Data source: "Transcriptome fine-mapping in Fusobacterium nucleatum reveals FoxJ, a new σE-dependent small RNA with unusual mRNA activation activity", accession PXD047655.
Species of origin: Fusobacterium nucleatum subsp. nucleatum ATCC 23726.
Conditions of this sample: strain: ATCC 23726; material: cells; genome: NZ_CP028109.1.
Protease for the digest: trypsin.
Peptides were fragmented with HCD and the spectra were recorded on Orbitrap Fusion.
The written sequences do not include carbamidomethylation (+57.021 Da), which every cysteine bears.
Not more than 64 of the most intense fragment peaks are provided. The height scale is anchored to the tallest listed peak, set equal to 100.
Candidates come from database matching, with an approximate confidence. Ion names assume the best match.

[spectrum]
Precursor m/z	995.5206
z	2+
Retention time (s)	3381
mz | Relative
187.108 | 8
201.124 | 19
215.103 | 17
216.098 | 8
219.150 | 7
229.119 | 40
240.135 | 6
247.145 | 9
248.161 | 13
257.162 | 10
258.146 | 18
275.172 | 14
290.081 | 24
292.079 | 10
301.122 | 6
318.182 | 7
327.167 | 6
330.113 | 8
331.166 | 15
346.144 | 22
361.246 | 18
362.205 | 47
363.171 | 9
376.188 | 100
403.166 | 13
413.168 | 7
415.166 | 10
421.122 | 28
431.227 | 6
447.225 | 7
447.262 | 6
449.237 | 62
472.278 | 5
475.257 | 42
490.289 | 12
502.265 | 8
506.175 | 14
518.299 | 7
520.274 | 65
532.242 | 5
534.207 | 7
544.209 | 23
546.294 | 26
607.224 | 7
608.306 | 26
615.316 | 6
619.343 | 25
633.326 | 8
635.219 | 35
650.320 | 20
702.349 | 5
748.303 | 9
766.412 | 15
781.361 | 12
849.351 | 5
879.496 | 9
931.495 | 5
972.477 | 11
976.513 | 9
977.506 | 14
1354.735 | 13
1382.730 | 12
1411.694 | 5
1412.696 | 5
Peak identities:
608.31  y5
972.48  b8
1382.73  b12
1354.74  a12
Putative IDs:
- RENSEIKDSPIIPNSYK | 60%
Observed mass: 1989.027 Da